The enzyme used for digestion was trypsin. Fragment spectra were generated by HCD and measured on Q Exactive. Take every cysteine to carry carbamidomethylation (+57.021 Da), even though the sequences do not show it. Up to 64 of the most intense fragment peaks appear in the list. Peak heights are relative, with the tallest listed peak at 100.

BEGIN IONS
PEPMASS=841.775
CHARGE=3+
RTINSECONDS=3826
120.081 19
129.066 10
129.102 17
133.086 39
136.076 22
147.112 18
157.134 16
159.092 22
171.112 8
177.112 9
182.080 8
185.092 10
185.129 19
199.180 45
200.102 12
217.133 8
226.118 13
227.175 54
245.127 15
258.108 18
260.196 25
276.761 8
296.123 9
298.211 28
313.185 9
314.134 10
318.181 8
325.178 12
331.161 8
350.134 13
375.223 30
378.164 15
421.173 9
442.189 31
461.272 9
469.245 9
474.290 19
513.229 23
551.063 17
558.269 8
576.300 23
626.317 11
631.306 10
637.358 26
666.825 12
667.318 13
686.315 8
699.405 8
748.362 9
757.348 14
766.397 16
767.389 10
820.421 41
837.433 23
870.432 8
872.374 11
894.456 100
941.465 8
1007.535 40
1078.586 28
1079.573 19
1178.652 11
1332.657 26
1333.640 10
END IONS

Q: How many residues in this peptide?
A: A total of 23 residues.

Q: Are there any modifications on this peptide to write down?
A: No reportable modification.

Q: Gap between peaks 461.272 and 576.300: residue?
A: The spacing comes out at 115.028. That corresponds to aspartate (D), residue mass 115.027.

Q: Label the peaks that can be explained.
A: {"147.112": "y1", "260.196": "y2", "375.223": "y3", "474.290": "y4", "637.358": "y5", "766.397": "y6", "837.433": "y7", "894.456": "y8", "1007.535": "y9", "227.175": "b2", "298.211": "b3", "461.272": "b4", "576.300": "b5", "820.421": "b7", "129.102": "y1-H2O", "199.180": "a2", "129.066": "int(GA)", "157.134": "int(LA-CO)", "171.112": "int(LG)", "185.092": "int(PS)", "185.129": "int(LA)", "200.102": "int(QA)", "217.133": "int(PF-CO)", "245.127": "int(PF)", "258.108": "int(EQ)", "296.123": "int(PSE-H2O)", "313.185": "int(QAL)", "314.134": "int(PSE)", "350.134": "int(AYD)", "378.164": "int(YVD)", "421.173": "int(GAEY)", "442.189": "int(PSEQ)", "513.229": "int(PSEQA)", "626.317": "int(PSEQAL)", "686.315": "int(PFPSEQ)", "120.081": "imm. F", "136.076": "imm. Y"}

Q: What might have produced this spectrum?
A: LLAYDPFPSEQALALGAEYVDLK [confident, 99%]